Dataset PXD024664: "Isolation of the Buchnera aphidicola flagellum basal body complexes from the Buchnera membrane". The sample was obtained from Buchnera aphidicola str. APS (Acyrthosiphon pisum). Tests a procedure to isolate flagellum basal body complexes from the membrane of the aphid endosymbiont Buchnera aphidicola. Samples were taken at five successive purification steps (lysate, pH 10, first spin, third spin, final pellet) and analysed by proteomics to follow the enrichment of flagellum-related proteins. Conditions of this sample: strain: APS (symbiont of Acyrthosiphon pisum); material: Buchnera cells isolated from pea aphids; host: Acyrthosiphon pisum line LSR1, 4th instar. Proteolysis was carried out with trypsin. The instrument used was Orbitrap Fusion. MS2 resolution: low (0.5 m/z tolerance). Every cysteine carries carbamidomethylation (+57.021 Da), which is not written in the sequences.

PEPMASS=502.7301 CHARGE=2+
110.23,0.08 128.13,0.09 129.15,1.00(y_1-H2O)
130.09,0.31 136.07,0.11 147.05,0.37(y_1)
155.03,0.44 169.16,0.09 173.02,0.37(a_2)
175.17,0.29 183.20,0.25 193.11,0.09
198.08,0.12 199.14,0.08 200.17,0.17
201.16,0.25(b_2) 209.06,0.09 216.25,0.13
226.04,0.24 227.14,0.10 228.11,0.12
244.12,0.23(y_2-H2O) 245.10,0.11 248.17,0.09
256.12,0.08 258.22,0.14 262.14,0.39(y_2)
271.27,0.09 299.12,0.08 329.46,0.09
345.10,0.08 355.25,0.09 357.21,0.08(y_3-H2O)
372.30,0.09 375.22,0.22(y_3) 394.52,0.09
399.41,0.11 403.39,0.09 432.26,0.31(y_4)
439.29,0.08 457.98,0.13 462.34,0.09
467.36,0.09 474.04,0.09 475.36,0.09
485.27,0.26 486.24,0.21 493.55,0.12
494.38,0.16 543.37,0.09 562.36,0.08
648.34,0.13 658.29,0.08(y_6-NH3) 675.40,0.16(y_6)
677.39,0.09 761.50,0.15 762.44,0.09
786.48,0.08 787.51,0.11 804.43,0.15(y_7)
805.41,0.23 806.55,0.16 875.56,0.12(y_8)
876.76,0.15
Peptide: EAENEGLDK (confidence 99%)
PTMs: none
Monoisotopic mass: 1003.4458 Da
Explained intensity: 36%
Cleavages seen: 7 of 8
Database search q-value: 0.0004
Order taken from the database: N4-E5